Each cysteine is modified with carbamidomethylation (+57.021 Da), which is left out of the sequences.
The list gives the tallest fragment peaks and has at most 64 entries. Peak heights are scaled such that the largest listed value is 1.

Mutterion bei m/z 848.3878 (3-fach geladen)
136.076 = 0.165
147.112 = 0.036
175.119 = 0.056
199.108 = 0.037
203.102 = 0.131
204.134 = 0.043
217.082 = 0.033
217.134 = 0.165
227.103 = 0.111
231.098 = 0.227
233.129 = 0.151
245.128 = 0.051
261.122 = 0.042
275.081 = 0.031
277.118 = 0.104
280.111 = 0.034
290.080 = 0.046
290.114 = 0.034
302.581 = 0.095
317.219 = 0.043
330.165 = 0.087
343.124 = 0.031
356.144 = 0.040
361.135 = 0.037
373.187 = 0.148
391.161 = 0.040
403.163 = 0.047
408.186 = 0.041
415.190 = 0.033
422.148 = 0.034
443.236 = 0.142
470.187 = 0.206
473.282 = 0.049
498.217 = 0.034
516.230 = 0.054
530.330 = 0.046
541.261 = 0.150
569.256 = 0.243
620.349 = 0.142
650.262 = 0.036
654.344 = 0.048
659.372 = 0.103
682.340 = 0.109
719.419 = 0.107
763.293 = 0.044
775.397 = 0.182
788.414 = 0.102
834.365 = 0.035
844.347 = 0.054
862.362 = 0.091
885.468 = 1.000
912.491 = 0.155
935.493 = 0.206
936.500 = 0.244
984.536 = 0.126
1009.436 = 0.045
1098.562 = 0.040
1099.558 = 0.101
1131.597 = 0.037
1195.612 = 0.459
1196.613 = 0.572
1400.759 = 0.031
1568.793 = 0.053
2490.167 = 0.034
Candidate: GSDTCELVFENCFVPEENVLGK
How sure: 99%
Backbone bonds with an ion: 13 of 21
Organism: Cajanus cajan
Neutral mass: 2542.142 Da
Stretches of unproven order: G1-T4, C5-L7, E10-C12, N18-V19
Fragment ions:
y8 885.468
int. PEENV 569.256
int. PEEN 470.187
y8++ 443.236
y9 984.536
int. PEENVL 682.340
y6 659.372
y7 788.414
b8 862.362
b8-H2O 844.347
int. CEL 403.163
y5 530.330
b9 1009.436
b7 763.293
y2 204.134
y3 317.219
int. PEE 356.144
int. FEN 391.161
b4 361.135
y10 1131.597
y1 147.112
a8 834.365
int. NCF 422.148
b4-H2O 343.124

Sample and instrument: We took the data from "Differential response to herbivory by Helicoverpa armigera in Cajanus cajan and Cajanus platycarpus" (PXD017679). Organism: Cajanus cajan. Recorded for this sample: material: leaf. The proteins were cleaved with trypsin. MS instrument: Q Exactive HF.